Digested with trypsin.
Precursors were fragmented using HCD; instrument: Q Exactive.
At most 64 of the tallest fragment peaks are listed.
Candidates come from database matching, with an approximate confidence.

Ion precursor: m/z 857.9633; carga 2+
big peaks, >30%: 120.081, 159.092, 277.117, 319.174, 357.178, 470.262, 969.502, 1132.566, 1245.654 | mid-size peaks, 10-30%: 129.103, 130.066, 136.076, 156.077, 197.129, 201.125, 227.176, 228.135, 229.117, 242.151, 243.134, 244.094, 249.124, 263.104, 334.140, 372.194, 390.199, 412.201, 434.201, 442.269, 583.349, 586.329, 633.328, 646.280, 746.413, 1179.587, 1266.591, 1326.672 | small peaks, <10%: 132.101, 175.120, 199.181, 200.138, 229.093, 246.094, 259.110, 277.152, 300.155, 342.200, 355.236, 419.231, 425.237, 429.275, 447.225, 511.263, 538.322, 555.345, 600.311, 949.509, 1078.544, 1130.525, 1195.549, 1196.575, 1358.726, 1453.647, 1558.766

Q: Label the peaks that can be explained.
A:
imm. Y: 136.076
y1+: 175.120
internal-LI-CO: 199.181
a2+: 201.125
internal-LI: 227.176
b2+: 229.117
internal-QL: 242.151
internal-DQ: 244.094
y3+: 319.174
internal-QLI: 355.236
b3+: 357.178
y4+: 434.201
a4+: 442.269
b4+: 470.262
b5+: 583.349
y6+: 646.280
b6+: 746.413
y9+: 969.502
y10+: 1132.566
y11+: 1245.654
y12+: 1358.726

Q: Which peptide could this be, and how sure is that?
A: LDQLIYIPLPDDGSR
ID confidence: 99%
Not ruled out: n/a